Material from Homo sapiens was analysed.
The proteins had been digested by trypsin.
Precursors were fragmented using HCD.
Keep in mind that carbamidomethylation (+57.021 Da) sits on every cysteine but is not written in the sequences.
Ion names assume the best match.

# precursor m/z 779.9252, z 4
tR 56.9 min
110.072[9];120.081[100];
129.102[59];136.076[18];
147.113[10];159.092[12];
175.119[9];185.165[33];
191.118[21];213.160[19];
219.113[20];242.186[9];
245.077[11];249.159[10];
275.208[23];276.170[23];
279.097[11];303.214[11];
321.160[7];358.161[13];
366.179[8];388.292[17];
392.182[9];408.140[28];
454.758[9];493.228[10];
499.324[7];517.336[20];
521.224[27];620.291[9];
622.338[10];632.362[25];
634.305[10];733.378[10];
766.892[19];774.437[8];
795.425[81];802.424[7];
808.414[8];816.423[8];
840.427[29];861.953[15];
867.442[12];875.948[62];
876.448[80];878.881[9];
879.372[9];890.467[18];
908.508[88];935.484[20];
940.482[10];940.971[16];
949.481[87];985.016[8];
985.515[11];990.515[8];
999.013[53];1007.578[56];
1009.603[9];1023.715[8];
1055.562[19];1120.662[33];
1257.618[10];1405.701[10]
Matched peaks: {"y1 +K": 147.11, "y2 +K": 275.21, "y3 +I": 388.29, "y4 +E": 517.34, "y5 +D": 632.36, "y6 +Y": 795.43, "y7 +L": 908.51, "y7^2+": 454.76, "y8 +V": 1007.58, "y9 +L": 1120.66, "b2 +AF": 219.11, "b3 +F": 366.18, "b6 +KGA": 622.34, "b7 +W": 808.41, "b16^2+": 840.43, "b17^2+ +A": 875.95, "b18^2+ +F": 949.48, "b19^2+ +V": 999.01, "b20^2+ +L": 1055.56, "y1-H2O": 129.10, "y4-H2O": 499.32, "y16-NH3^2+": 861.95, "b18-H2O^2+": 940.48, "b18-NH3^2+": 940.97, "a2": 191.12, "int. VL-CO": 185.17, "int. VL": 213.16, "int. IK": 242.19, "int. DE": 245.08, "int. FK": 276.17, "int. YD": 279.10, "int. DEI": 358.16, "int. LYD": 392.18, "int. YDE": 408.14, "int. LYDE": 521.22, "F immonium": 120.08, "Y immonium": 136.08, "W immonium": 159.09, "b17^2+ 13C": 876.45}
Matches: {"AFFKGAWSNVLRGMGGAFVLVLYDEIKK": "50%", "AFFKGAWSNVLRGMGGAFVLVLYDELKK": "50%"}
The sequence fits with Ile and with Leu.
Neutral mass: 3115.672 Da